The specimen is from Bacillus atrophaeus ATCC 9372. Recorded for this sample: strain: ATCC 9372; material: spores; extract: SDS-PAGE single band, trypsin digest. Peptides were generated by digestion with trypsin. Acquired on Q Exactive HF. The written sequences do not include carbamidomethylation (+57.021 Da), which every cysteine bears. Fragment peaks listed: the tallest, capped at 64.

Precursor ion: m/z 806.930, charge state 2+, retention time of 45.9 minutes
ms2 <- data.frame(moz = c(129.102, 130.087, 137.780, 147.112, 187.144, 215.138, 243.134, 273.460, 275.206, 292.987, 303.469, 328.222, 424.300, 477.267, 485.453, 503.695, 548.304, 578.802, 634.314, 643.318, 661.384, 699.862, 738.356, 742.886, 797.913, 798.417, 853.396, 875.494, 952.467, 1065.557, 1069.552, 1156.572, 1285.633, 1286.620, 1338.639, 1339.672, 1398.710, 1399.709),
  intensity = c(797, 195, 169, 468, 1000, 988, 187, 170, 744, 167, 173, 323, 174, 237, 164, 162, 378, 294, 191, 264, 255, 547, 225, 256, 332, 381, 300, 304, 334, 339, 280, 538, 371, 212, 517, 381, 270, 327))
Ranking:
1. TLLESGHDVIASDKK	very strong
Explained intensity: 79%
Bonds covered: 11 of 14
Observed mass: 1611.845 Da
Residues whose order the peaks leave open: T1-L2, G6-H7, S12-D13
Peak labels: a2 (187.144); b2 (215.138); y1-H2O (129.102); y2 (275.206); y13²⁺ (699.862); b13 (1338.639); y1 (147.112); precursor-NH3²⁺ (798.417); y5 (548.304); y12 (1285.633); b10 (1065.557); b9 (952.467); precursor-H2O²⁺ (797.913); y13 iso1 (1399.709); b3 (328.222); y8 (875.494); b8 (853.396); y11²⁺ (578.802); y10 (1069.552); y13 (1398.710); y12²⁺ (643.318); y6 (661.384); y4 (477.267); y1-NH3 (130.087); y12-H2O²⁺ (634.314); internal-LE (243.134)